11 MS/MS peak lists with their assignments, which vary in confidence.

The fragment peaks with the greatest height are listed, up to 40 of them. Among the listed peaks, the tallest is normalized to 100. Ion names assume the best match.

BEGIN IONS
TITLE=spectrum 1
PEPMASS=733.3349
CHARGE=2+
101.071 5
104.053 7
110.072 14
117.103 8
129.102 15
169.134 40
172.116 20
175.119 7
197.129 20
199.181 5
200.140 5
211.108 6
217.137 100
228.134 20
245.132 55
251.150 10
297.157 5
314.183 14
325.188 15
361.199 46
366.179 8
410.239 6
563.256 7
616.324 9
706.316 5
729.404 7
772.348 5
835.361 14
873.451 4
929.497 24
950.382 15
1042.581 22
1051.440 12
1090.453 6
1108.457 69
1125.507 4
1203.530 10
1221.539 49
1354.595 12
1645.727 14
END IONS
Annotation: y1 +R = 175.119 | y2 +W = 361.199 | y4 +SD = 563.256 | y5 +E[Methyl] = 706.316 | y6 +E = 835.361 | y7 +D = 950.382 | y8 +T = 1051.440 | y9 +G = 1108.457 | y10 +I = 1221.539 | b2 +MI = 245.132 | y9-H2O = 1090.453 | y10-H2O = 1203.530 | a2 = 217.137 | M immonium = 104.053
Peptide: MIIGTDEE[Methyl]SDWR 85%; alternatively none of these 15%
Precursor error: -0.2 ppm
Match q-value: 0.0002
Order not shown by the fragments: M1-I2, S9-D10

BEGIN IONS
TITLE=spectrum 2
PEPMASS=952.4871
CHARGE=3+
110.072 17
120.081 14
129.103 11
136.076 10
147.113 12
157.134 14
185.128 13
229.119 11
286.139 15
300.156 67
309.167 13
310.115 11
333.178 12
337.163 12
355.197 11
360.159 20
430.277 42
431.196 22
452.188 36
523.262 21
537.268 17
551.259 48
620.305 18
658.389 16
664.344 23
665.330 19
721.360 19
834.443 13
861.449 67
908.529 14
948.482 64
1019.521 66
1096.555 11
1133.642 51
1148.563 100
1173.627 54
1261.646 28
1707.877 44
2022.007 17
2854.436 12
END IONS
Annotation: y4 = 430.277 | y6 +ID = 658.389 | y8 +HI = 908.529 | y10 +PQ = 1133.642 | y15 = 1707.877 | y19 = 2022.007 | y21^2+ +GL = 1096.555 | b4 = 337.163 | b5 +D = 452.188 | b6 +V = 551.259 | b7 +I = 664.344 | b8 +G = 721.360 | b9 +L = 834.443 | b12 +GAG = 1019.521 | b13 +E = 1148.563 | a4 = 309.167 | a6 = 523.262 | internal ID = 229.119 | internal IDA = 300.156 | internal GHD = 310.115 | H immonium = 110.072 | F immonium = 120.081
Peptide: AAGHDVIGLGAGEPDFNTPQHIIDAAVR[Methyl] 35%; alternatively none of these 65%

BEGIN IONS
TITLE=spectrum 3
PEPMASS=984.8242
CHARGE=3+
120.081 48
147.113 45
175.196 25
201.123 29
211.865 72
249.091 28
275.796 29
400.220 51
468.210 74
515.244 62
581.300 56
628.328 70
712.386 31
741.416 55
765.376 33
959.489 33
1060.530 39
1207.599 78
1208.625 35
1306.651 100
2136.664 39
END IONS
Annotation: y1 +K = 147.113 | y4 +N[-17.0265]GV = 400.220 | y5 +D = 515.244 | y6 +L = 628.328 | y7 +L = 741.416 | y9 +SM = 959.489 | y10 +T = 1060.530 | y11 +F = 1207.599 | b6 = 712.386 | b4-H2O = 468.210 | internal LS = 201.123 | F immonium = 120.081
Peptide: EQDLLLSC[+71.0371]GETISSVVFTSMLLDN[-17.0265]GVK 40%; alternatively none of these 60%

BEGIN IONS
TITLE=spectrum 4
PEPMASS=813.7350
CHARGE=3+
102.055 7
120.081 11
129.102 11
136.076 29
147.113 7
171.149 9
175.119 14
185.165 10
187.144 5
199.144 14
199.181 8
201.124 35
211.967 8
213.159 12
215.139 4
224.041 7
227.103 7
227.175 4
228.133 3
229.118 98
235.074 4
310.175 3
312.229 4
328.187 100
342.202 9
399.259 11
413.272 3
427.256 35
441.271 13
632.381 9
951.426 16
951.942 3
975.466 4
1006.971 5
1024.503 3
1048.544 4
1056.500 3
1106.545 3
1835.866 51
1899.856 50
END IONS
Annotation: y1 +R = 175.119 | y5 = 632.381 | y9 = 1048.544 | y16 = 1899.856 | y17^2+ +I = 1006.971 | y18^2+ +V = 1056.500 | b2 +VE = 229.118 | b3 +V = 328.187 | b4 +V = 427.256 | y16-CH4SO = 1835.866 | y18-CH4SO^2+ = 1024.503 | b3-H2O = 310.175 | a2 = 201.124 | a4 = 399.259 | internal VV-CO = 171.149 | internal VI-CO = 185.165 | internal IT-CO = 187.144 | internal VV = 199.144 | internal VI = 213.159 | internal IT = 215.139 | internal VVI = 312.229 | internal EVVI = 441.271 | E immonium = 102.055 | Y immonium = 136.076
Peptide: VEVVIPE[Methyl]EYM[Oxidation]GDIMGDITSRR 15%; alternatively VEVVIPEE[Methyl]YM[Oxidation]GDIMGDITSRR 15%; alternatively VEVVIPEEYM[Oxidation]GD[Methyl]IMGDITSRR 5%; alternatively none of these 65%
Too few site-determining ions to place the modification firmly.

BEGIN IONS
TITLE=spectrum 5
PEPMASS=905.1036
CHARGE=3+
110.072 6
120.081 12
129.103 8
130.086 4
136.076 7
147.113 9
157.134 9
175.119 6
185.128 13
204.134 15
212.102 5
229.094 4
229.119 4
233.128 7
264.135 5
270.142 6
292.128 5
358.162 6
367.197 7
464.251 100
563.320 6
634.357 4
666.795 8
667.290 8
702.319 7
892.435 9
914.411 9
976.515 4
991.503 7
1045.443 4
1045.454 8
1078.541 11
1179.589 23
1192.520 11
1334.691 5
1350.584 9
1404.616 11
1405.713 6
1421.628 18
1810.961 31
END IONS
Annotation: y1 +K = 147.113 | y2 +G = 204.134 | y3 +Y = 367.197 | y4 +P = 464.251 | y5 +V = 563.320 | y6 +A = 634.357 | y8 +EE = 892.435 | y9 +V = 991.503 | y10 +S = 1078.541 | y11 +T = 1179.589 | b2 +PN = 212.102 | b8 = 914.411 | b9 +M = 1045.454 | b10 +F = 1192.520 | b12 +GT = 1350.584 | b13 +A = 1421.628 | y1-H2O = 129.103 | y1-NH3 = 130.086 | b12-H2O^2+ = 666.795 | b12-NH3^2+ = 667.290 | b13-NH3 = 1404.616 | b13-H2O^2+ = 702.319 | internal AI-CO = 157.134 | internal AI = 185.128 | internal VE = 229.119 | internal VEE = 358.162 | H immonium = 110.072 | F immonium = 120.081 | Y immonium = 136.076
Peptide: PNHHELGEMFGTAITSVEEAVPYGK 99%
Precursor error: +1.3 ppm
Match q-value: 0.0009
Order not shown by the fragments: P1-N2, H3-E8, G11-T12

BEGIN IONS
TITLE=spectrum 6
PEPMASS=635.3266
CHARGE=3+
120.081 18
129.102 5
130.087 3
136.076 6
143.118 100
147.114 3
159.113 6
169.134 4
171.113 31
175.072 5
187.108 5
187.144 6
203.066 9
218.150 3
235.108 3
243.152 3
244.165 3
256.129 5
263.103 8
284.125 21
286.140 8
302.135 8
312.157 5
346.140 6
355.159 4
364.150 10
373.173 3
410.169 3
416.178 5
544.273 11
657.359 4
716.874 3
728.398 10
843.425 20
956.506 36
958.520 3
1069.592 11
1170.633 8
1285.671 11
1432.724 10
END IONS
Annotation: y1 +K = 147.114 | y4 +N[Ammonia-loss]GD = 416.178 | y5 +K = 544.273 | y6 +L = 657.359 | y7 +A = 728.398 | y8 +D = 843.425 | y9 +L = 956.506 | y10 +I = 1069.592 | y11 +T = 1170.633 | y12 +D = 1285.671 | y13 +F = 1432.724 | y13^2+ = 716.874 | b2 +AV = 171.113 | b3 +D = 286.140 | b4 +S = 373.173 | y1-H2O = 129.102 | y1-NH3 = 130.087 | y3-NH3 = 302.135 | b4-H2O = 355.159 | a2 = 143.118 | internal SV-CO = 159.113 | internal DS-CO = 175.072 | internal SV = 187.108 | internal DS = 203.066 | internal FD-CO = 235.108 | internal FD = 263.103 | internal FDT-H2O = 346.140 | internal FDT = 364.150 | F immonium = 120.081
Peptide: AVDSVFDTILDALKN[Ammonia-loss]GDK 45%; alternatively none of these 55%

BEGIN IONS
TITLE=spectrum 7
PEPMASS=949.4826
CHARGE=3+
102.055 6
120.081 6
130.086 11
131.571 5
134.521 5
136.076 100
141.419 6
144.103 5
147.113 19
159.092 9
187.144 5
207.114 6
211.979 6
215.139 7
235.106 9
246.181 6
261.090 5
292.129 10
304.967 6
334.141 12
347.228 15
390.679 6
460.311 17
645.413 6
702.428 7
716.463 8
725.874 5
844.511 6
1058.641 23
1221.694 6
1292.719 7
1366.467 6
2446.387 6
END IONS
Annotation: y1 +K = 147.113 | y2 +V = 246.181 | y3 +T = 347.228 | y4 +L = 460.311 | y6 +E[Methyl]I = 716.463 | y7 +Q = 844.511 | y9 +TL = 1058.641 | y10 +Y = 1221.694 | b3 +FGE = 334.141 | y1-NH3 = 130.086 | internal TL-CO = 187.144 | internal AY-CO = 207.114 | internal TL = 215.139 | internal AY = 235.106 | internal EM = 261.090 | internal AYG = 292.129 | E immonium = 102.055 | F immonium = 120.081 | Y immonium = 136.076 | W immonium = 159.092
Peptide: FGEMEVWALEAYGAAYTLQE[Methyl]ILTVK 40%; alternatively none of these 60%

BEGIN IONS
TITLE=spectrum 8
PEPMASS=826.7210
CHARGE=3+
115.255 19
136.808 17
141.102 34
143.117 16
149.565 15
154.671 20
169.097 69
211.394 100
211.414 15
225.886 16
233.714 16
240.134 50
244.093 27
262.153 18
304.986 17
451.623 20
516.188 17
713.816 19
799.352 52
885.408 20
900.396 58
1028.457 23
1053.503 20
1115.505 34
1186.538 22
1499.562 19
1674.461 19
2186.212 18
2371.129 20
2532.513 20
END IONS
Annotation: y2 +SR = 262.153 | y7 = 799.352 | y8 +T = 900.396 | y9 +Q = 1028.457 | y10 +S = 1115.505 | y11 +A = 1186.538 | b11 = 885.408 | b13 +PA = 1053.503 | a2 = 143.117 | internal AAP = 240.134
Peptide: GLNEAGGGSAAPAPAAASQTGE[Methyl]SSYSR 35%; alternatively none of these 65%

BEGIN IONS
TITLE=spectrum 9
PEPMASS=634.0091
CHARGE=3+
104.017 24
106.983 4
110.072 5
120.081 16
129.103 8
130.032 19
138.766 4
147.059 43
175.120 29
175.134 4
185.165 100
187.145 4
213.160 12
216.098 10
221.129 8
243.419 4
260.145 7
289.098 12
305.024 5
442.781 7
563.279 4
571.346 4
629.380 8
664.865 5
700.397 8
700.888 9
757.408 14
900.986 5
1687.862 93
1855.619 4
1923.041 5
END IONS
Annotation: y1 +R = 175.120 | y5 = 629.380 | y7^2+ +RV = 442.781 | y11^2+ = 664.865 | y12^2+ +A = 700.397 | y13^2+ +N = 757.408 | y14 +C[+71.0371] = 1687.862 | y15^2+ +I = 900.986 | b2 +VI = 213.160 | a2 = 185.165 | internal C[+71.0371]N = 289.098 | F immonium = 120.081
Peptide: VIC[+71.0371]NASVE[+14.0157]DRVPPFLR 25%; alternatively VIC[+71.0371]NASVED[+14.0157]RVPPFLR 10%; alternatively none of these 65%
Too few site-determining ions to place the modification firmly.

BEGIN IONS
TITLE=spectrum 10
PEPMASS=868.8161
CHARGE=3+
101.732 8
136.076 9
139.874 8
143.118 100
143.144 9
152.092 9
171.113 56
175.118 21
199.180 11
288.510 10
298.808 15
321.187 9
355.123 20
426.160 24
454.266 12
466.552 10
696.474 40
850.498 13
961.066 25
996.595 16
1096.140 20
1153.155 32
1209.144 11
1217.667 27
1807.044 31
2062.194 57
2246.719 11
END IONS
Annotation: y1 +R = 175.118 | y6 = 696.474 | y17^2+ = 961.066 | y18^2+ +A = 996.595 | y21^2+ +GAA = 1096.140 | y22^2+ +N = 1153.155 | y23^2+ +E = 1217.667 | b2 +AV = 171.113 | y23-NH3^2+ = 1209.144 | a2 = 143.118
Peptide: AVENGAAAIVAEREVDVN[Deamidated]VPVIIVR 65%; alternatively none of these 35%

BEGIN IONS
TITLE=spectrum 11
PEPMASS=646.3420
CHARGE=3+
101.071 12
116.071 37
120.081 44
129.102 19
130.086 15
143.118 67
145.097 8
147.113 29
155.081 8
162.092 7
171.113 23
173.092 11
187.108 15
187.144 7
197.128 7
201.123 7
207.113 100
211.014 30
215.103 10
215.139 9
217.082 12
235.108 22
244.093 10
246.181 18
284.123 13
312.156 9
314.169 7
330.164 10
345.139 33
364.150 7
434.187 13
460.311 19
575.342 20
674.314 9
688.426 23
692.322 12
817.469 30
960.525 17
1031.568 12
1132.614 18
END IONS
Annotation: y1 +K = 147.113 | y2 +V = 246.181 | y4 +TL = 460.311 | y5 +D = 575.342 | y6 +I = 688.426 | y7 +E = 817.469 | y8 +E[Methyl] = 960.525 | y9 +A = 1031.568 | y10 +T = 1132.614 | b2 +SF = 235.108 | b6 = 692.322 | y1-H2O = 129.102 | y1-NH3 = 130.086 | b6-H2O = 674.314 | a2 = 207.113 | internal TA-CO = 145.097 | internal TA-H2O = 155.081 | internal TA = 173.092 | internal AE[Methyl]-CO = 187.108 | internal LT-CO = 187.144 | internal LT-H2O = 197.128 | internal AE[Methyl] = 215.103 | internal LT = 215.139 | internal TD = 217.082 | internal DQ = 244.093 | internal IDT-H2O = 312.156 | internal IDT = 330.164 | internal TDQ = 345.139 | internal FTD = 364.150 | Q immonium = 101.071 | F immonium = 120.081
Peptide: SFTDQLLTAE[Methyl]EIDTLVK 85%; alternatively none of these 15%
Precursor error: +0.0 ppm
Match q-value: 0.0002
Order not shown by the fragments: S1-F2, T3-L6, T14-L15

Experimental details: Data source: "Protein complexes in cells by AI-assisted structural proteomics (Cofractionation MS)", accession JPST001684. The sample comes from Bacillus subtilis subsp. subtilis str. 168. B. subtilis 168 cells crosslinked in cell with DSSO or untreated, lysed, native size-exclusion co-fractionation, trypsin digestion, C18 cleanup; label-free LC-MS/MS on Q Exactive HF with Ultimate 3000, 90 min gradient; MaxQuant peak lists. Proteolysis was carried out with trypsin.